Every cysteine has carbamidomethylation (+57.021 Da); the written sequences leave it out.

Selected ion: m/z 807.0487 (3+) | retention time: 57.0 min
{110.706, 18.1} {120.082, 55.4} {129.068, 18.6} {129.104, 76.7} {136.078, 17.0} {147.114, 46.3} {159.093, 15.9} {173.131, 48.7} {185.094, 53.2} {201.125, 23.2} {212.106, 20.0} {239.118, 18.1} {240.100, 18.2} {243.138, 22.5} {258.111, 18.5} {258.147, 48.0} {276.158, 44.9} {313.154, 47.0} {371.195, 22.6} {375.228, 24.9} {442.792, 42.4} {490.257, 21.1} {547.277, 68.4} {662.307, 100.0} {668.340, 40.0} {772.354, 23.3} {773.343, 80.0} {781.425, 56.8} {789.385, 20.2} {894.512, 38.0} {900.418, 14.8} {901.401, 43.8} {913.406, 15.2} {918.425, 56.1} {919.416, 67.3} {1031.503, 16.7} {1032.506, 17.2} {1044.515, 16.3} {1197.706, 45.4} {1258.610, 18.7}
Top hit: [Carbamyl]-AGTTWIQEIVDMIEQNGDVEK (90%)
PTMs: carbamylation on the N-terminus
Matched intensity: 39%
Cleavages seen: 8 of 20
Protein match: Sulfotransferase 1C2 (SULT1C2, O00338)
Species: Homo sapiens
Order not shown by the fragments: A1-M12, Q15-N16
Identified fragments: y1 = 147.114, y2 = 276.158, y3 = 375.228, y4 = 490.257, y5 = 547.277, y7 = 789.385, y8 = 918.425, y9 = 1031.503, y1-H2O = 129.104, y2-H2O = 258.147, y7-NH3 = 772.354, y8-H2O = 900.418, y8-NH3 = 901.401, b8-NH3 = 913.406, internal IQE = 371.195, immonium W = 159.093, y9 isotope = 1032.506

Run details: The sample comes from Homo sapiens. Protease: trypsin. How were the ions fragmented? By HCD.